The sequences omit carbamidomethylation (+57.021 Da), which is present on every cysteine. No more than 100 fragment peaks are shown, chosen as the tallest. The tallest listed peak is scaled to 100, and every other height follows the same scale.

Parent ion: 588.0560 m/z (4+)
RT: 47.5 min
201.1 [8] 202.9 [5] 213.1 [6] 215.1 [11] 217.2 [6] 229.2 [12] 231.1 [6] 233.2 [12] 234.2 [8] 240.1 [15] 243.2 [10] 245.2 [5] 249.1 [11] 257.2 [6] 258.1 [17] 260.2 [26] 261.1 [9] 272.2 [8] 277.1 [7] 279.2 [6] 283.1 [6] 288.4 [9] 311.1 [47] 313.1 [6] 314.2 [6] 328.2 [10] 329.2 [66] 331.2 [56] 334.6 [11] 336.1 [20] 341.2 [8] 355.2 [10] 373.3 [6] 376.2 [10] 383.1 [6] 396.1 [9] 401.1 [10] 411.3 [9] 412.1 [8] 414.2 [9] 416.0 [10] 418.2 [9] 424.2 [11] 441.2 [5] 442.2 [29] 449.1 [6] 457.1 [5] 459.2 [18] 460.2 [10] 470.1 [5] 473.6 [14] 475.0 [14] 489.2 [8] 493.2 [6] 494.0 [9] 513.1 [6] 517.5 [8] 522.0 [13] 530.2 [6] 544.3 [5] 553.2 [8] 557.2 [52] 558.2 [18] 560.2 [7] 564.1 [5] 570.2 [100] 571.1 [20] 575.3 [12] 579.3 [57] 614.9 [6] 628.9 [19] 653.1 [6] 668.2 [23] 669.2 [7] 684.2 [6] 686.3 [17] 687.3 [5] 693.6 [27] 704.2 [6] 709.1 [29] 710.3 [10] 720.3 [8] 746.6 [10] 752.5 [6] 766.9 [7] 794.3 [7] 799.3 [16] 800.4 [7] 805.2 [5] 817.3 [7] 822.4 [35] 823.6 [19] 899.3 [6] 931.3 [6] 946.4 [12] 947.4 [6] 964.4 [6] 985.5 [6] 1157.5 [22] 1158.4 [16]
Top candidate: CVRPPVIYGDVEFIEPMTVK
Certainty: 99%
Not ruled out: nothing close
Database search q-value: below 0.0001
Protein match: 5-methyltetrahydropteroyltriglutamate--homocysteine methyltransferase (metE, P80877)
Position in protein: 520-539
Observed mass: 2348.195 Da
Order taken from the database: C1-V2, P5-V6, P16-K20
Peaks accounted for: 229.2 = y2-NH3+ | 260.2 = b2+ | 288.4 = y5++ | 329.2 = y3-H2O+ | 355.2 = b6++ | 416.0 = b3+ | 513.1 = b4+ | 522.0 = b9++ | 557.2 = y5-H2O+ | 558.2 = y5-H2O+ 13C | 570.2 = b10-H2O++ | 575.3 = y5+ | 579.3 = b10++ | 628.9 = b11++ | 686.3 = y6-H2O+ | 693.6 = b12++ | 704.2 = y6+ | 766.9 = b13++ | 799.3 = y7-H2O+ | 817.3 = y7+ | 822.4 = b7+ | 946.4 = y8-H2O+ | 947.4 = y8-H2O+ 13C | 964.4 = y8+ | 985.5 = b8+ | 1157.5 = b10+ | 1158.4 = b10+ 13C

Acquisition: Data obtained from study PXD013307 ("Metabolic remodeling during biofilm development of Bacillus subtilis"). The material is from Bacillus subtilis subsp. subtilis NCIB 3610 = ATCC 6051 = DSM 10. The sample: strain: NCIB 3610; material: pellicle biofilm cells; time: 28 h. Digestion of the proteins employed trypsin. Fragment ions were generated by HCD. MS2 resolution: low (0.5 m/z tolerance).